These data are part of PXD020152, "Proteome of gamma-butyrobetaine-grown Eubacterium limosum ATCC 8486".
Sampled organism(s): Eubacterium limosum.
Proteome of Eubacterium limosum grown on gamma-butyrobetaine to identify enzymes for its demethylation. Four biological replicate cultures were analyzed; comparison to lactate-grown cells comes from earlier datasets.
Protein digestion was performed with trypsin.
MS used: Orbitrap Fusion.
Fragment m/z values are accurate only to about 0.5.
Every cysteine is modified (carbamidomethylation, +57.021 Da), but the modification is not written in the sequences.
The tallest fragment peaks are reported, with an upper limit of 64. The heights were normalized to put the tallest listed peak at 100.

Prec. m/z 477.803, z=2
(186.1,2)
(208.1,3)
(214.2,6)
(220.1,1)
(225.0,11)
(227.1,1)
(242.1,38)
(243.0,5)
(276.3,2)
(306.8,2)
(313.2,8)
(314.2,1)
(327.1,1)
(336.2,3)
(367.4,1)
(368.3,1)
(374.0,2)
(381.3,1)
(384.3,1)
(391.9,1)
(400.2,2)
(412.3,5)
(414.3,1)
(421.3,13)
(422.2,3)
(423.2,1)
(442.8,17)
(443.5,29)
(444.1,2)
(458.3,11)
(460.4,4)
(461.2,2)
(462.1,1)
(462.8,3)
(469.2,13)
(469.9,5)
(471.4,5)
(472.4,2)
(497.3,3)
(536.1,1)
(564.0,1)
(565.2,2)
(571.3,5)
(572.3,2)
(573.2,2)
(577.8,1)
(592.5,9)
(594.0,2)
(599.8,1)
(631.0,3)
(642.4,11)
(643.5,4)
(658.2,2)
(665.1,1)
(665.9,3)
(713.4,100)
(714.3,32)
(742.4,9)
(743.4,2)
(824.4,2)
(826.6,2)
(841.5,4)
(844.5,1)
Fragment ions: 214.2 is a2; 225.0 is b2-NH3; 242.1 is b2; 313.2 is b3; 421.3 is y8++; 458.3 is y4; 497.3 is b5; 571.3 is y5; 572.3 is y5 isotope; 642.4 is y6; 643.5 is y6 isotope; 713.4 is y7; 714.3 is y7 isotope; 824.4 is y8-NH3; 841.5 is y8
Peptide matches:
#1 IQAALPTIK | 99%
Formula: C44H79N11O12
Backbone bonds with an ion: 5 of 8
Organism: Eubacterium limosum
Precursor neutral mass: 953.591 Da